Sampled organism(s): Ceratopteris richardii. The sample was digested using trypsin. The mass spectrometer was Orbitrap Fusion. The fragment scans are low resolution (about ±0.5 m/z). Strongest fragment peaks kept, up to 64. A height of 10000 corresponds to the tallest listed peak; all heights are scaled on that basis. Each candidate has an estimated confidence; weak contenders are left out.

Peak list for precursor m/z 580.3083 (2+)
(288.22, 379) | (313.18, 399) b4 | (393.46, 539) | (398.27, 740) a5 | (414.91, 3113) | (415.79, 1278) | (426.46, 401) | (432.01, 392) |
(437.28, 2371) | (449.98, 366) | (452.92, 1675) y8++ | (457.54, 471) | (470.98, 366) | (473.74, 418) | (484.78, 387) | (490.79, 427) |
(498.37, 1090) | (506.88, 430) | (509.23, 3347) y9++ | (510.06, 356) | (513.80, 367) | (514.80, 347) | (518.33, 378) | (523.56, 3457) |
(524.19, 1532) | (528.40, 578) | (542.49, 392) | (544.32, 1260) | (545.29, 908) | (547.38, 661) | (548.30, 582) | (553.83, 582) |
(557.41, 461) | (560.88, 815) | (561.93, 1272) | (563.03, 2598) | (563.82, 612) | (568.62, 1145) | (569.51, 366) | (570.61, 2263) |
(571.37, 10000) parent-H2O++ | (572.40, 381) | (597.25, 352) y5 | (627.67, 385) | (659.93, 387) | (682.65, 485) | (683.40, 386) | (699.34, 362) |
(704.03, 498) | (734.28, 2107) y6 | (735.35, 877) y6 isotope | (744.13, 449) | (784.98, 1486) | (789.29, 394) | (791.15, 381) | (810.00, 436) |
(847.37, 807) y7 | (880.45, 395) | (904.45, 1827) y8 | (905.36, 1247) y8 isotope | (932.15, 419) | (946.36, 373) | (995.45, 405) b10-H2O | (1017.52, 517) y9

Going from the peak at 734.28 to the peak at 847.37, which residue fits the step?
The two peaks differ by 113.09; this matches leucine or isoleucine (L/I), residue mass 113.08.

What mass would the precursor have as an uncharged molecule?
1158.602 Da, where the mass equals 2 times (m/z − 1.00728).

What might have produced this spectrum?
AAIGIHEASYK, probability 99%

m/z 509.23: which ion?
m/z 509.23: y9++, the last 9 residues (IGIHEASYK), charge 2+.

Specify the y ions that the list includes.
y5, y6, y7, y8 and y9.

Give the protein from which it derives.
Asparagine synthetase [glutamine-hydrolyzing] (KP509_19G041800, A0A8T2SNX0), residues 546 to 556.

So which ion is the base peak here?
The signal at m/z 571.37 corresponds to parent-H2O++, namely the whole peptide after loss of water.